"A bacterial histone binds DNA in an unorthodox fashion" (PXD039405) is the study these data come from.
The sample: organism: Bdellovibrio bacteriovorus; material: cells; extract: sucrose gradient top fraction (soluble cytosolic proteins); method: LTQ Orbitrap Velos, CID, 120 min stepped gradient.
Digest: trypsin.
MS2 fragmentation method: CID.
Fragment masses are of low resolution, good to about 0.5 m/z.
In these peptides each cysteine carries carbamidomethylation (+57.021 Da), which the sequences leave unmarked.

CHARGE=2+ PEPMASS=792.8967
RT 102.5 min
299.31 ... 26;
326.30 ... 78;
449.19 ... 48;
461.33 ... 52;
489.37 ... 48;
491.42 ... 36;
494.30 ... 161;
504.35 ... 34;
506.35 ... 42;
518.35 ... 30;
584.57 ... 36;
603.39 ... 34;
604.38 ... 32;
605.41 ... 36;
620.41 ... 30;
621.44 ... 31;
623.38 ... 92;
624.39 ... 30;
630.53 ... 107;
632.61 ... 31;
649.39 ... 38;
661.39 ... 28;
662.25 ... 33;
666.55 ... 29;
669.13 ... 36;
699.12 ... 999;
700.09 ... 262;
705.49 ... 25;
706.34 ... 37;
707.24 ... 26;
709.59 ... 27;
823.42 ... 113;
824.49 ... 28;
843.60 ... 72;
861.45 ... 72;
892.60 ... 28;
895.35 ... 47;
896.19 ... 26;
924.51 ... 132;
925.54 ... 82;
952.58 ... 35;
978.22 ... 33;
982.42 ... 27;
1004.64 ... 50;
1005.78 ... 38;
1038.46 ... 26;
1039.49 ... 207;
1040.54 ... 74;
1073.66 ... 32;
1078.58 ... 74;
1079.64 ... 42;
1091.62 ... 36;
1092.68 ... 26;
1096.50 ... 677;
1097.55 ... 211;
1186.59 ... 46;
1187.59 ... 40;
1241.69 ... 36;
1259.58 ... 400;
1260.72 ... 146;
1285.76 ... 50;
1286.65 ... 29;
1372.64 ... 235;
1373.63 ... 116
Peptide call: VILYGDTVTESMEK - 99%
Calculated monoisotopic mass: 1583.7753 Da
Taxon: Bdellovibrio bacteriovorus
Measured neutral mass: 1583.779 Da
Order taken from the database: V1-I2, S11-K14
Marked peaks: {"494.30": "y4", "623.38": "y5", "823.42": "y7", "924.51": "y8", "1039.49": "y9", "1096.50": "y10", "1259.58": "y11", "630.53": "y11^2", "1372.64": "y12", "326.30": "b3", "489.37": "b4", "661.39": "b6", "861.45": "b8", "1091.62": "b10", "706.34": "y6-H2O", "1078.58": "y10-H2O", "843.60": "b8-H2O", "1073.66": "b10-H2O", "461.33": "a4", "518.35": "a5", "624.39": "y5 iso1", "824.49": "y7 iso1", "925.54": "y8 iso1", "1040.54": "y9 iso1", "1079.64": "y10-H2O iso1", "1092.68": "b10 iso1", "1097.55": "y10 iso1", "1260.72": "y11 iso1", "1373.63": "y12 iso1"}